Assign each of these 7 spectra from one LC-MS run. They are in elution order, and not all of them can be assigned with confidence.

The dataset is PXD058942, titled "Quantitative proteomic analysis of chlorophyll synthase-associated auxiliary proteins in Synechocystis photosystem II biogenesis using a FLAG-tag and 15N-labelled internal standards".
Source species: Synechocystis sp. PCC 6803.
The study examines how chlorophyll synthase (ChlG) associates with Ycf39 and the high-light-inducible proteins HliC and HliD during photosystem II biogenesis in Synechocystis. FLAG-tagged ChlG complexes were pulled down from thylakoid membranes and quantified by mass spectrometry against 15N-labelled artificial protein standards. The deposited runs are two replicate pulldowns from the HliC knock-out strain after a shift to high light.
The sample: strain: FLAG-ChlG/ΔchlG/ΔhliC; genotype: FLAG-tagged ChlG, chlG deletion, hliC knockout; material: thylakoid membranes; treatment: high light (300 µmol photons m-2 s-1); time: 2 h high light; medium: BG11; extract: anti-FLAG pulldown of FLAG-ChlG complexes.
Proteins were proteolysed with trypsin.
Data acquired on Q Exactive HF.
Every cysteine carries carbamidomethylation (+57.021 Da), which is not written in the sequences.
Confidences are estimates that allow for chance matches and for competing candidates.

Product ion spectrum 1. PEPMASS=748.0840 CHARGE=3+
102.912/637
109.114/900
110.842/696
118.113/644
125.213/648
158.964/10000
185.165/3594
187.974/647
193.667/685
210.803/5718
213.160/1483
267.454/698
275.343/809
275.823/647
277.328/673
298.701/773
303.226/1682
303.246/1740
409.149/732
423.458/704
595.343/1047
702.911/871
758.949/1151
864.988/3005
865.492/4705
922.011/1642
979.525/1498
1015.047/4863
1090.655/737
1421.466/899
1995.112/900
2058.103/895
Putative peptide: LVADNPDLTLPDRPITVVHR at M+1
ID confidence: strong
Cleavages seen: 6 of 19
Ions assigned:
102.912/637 unknown
109.114/900 unknown
110.842/696 unknown
118.113/644 unknown
125.213/648 unknown
158.964/10000 unknown
185.165/3594 a2
187.974/647 unknown
193.667/685 unknown
210.803/5718 unknown
213.160/1483 b2
267.454/698 unknown
275.343/809 unknown
275.823/647 unknown
277.328/673 unknown
298.701/773 unknown
303.226/1682 unknown
303.246/1740 unknown
409.149/732 unknown
423.458/704 unknown
595.343/1047 y10^2
702.911/871 unknown
758.949/1151 y13^2
864.988/3005 y15^2
865.492/4705 y15^2 M+1
922.011/1642 y16^2
979.525/1498 y17^2
1015.047/4863 y18^2
1090.655/737 unknown
1421.466/899 unknown
1995.112/900 unknown
2058.103/895 unknown

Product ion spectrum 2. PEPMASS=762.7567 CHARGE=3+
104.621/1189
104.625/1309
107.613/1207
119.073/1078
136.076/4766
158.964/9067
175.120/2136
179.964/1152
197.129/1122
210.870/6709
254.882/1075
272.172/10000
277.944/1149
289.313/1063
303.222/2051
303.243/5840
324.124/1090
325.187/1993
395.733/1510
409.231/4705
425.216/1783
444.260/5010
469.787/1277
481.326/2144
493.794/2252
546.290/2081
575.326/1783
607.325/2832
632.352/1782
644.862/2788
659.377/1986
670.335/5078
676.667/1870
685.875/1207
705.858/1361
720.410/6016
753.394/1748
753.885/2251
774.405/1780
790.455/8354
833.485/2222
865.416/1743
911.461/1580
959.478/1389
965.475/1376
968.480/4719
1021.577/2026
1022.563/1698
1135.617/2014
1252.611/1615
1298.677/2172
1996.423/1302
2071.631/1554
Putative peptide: KRPVPPDPVYNSTLLSMTIR at M+2
ID confidence: very strong
Cleavages seen: 9 of 19
Ions assigned:
104.621/1189 unknown
104.625/1309 unknown
107.613/1207 unknown
119.073/1078 unknown
136.076/4766 imm Y
158.964/9067 unknown
175.120/2136 y1
179.964/1152 unknown
197.129/1122 unknown
210.870/6709 unknown
254.882/1075 unknown
272.172/10000 unknown
277.944/1149 unknown
289.313/1063 unknown
303.222/2051 unknown
303.243/5840 unknown
324.124/1090 unknown
325.187/1993 unknown
395.733/1510 b7^2
409.231/4705 unknown
425.216/1783 unknown
444.260/5010 b8^2
469.787/1277 unknown
481.326/2144 b4
493.794/2252 b9^2
546.290/2081 unknown
575.326/1783 b10^2
607.325/2832 y5
632.352/1782 b11^2
644.862/2788 unknown
659.377/1986 unknown
670.335/5078 unknown
676.667/1870 unknown
685.875/1207 unknown
705.858/1361 unknown
720.410/6016 y6
753.394/1748 unknown
753.885/2251 unknown
774.405/1780 unknown
790.455/8354 b7
833.485/2222 unknown
865.416/1743 unknown
911.461/1580 unknown
959.478/1389 unknown
965.475/1376 unknown
968.480/4719 unknown
1021.577/2026 y9
1022.563/1698 unknown
1135.617/2014 y10
1252.611/1615 unknown
1298.677/2172 y11
1996.423/1302 unknown
2071.631/1554 unknown

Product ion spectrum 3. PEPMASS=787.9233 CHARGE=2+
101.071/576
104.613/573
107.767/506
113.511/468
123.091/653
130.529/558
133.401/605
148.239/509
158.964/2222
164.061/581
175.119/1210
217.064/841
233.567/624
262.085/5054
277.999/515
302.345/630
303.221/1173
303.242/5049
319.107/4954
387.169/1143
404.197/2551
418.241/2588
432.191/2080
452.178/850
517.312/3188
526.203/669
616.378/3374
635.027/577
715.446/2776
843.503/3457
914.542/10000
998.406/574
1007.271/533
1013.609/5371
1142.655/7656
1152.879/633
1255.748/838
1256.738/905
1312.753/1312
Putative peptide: M[+15.9949]NGLEVAQVVVGSVR at M+1
ID confidence: very strong
Cleavages seen: 11 of 14
Ions assigned:
101.071/576 imm Q
104.613/573 unknown
107.767/506 unknown
113.511/468 unknown
123.091/653 unknown
130.529/558 unknown
133.401/605 unknown
148.239/509 unknown
158.964/2222 unknown
164.061/581 unknown
175.119/1210 y1
217.064/841 unknown
233.567/624 unknown
262.085/5054 b2
277.999/515 unknown
302.345/630 unknown
303.221/1173 unknown
303.242/5049 unknown
319.107/4954 b3
387.169/1143 unknown
404.197/2551 a4
418.241/2588 y4
432.191/2080 b4
452.178/850 unknown
517.312/3188 y5
526.203/669 unknown
616.378/3374 y6
635.027/577 unknown
715.446/2776 y7
843.503/3457 y8
914.542/10000 y9
998.406/574 unknown
1007.271/533 unknown
1013.609/5371 y10
1142.655/7656 y11
1152.879/633 unknown
1255.748/838 unknown
1256.738/905 unknown
1312.753/1312 y13

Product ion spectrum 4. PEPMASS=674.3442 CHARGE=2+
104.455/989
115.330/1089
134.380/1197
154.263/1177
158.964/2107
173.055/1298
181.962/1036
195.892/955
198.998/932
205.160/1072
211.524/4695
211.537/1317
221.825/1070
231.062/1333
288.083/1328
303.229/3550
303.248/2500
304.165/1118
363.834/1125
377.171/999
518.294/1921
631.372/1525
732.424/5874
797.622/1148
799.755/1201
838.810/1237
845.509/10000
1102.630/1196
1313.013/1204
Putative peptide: GDDDVLTITLER at M+1
ID confidence: very strong
Cleavages seen: 7 of 11
Ions assigned:
104.455/989 unknown
115.330/1089 unknown
134.380/1197 unknown
154.263/1177 unknown
158.964/2107 unknown
173.055/1298 b2
181.962/1036 unknown
195.892/955 unknown
198.998/932 unknown
205.160/1072 unknown
211.524/4695 unknown
211.537/1317 unknown
221.825/1070 unknown
231.062/1333 int(DD)
288.083/1328 b3
303.229/3550 unknown
303.248/2500 unknown
304.165/1118 y2
363.834/1125 unknown
377.171/999 unknown
518.294/1921 y4
631.372/1525 y5
732.424/5874 y6
797.622/1148 unknown
799.755/1201 unknown
838.810/1237 unknown
845.509/10000 y7
1102.630/1196 unknown
1313.013/1204 unknown

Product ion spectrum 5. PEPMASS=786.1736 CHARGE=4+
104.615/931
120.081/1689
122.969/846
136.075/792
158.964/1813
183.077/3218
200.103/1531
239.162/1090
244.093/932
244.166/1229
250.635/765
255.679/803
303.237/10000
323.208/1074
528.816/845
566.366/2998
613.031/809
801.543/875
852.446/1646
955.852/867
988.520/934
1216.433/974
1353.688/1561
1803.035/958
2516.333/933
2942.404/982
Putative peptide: AQDGALLEGIHFKPPLVSSVDIYDVTVQK at M+2
ID confidence: weak
Ions assigned:
104.615/931 unknown
120.081/1689 imm F
122.969/846 unknown
136.075/792 imm Y
158.964/1813 unknown
183.077/3218 b2-17
200.103/1531 b2
239.162/1090 unknown
244.093/932 int(DGA)
244.166/1229 unknown
250.635/765 unknown
255.679/803 unknown
303.237/10000 unknown
323.208/1074 int(KPP)
528.816/845 unknown
566.366/2998 unknown
613.031/809 unknown
801.543/875 unknown
852.446/1646 y7
955.852/867 b27^3
988.520/934 unknown
1216.433/974 unknown
1353.688/1561 y12
1803.035/958 unknown
2516.333/933 unknown
2942.404/982 unknown

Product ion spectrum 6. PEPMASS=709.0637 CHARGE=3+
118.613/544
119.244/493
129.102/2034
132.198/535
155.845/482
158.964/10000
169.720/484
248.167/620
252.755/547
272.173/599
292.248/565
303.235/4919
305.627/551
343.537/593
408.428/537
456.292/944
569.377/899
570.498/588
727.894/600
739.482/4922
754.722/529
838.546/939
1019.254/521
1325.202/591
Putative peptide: GVKPEDVTLEM[+15.9949]AVGLLALPR at M+1
ID confidence: strong
Cleavages seen: 5 of 19
Ions assigned:
118.613/544 unknown
119.244/493 unknown
129.102/2034 a2
132.198/535 unknown
155.845/482 unknown
158.964/10000 unknown
169.720/484 unknown
248.167/620 unknown
252.755/547 unknown
272.173/599 y2
292.248/565 unknown
303.235/4919 unknown
305.627/551 unknown
343.537/593 unknown
408.428/537 unknown
456.292/944 y4
569.377/899 y5
570.498/588 unknown
727.894/600 unknown
739.482/4922 y7
754.722/529 unknown
838.546/939 y8
1019.254/521 unknown
1325.202/591 unknown

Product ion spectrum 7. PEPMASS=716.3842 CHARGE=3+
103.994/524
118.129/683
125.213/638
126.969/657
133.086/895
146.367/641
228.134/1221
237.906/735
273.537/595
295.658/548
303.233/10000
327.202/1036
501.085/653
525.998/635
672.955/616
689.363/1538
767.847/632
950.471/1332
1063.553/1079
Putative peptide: INVLNQATEVINFWQDLK at M+2
ID confidence: strong
Cleavages seen: 5 of 17
Ions assigned:
103.994/524 unknown
118.129/683 unknown
125.213/638 unknown
126.969/657 unknown
133.086/895 unknown
146.367/641 unknown
228.134/1221 b2
237.906/735 unknown
273.537/595 unknown
295.658/548 unknown
303.233/10000 unknown
327.202/1036 b3
501.085/653 unknown
525.998/635 unknown
672.955/616 unknown
689.363/1538 y5
767.847/632 unknown
950.471/1332 y7
1063.553/1079 y8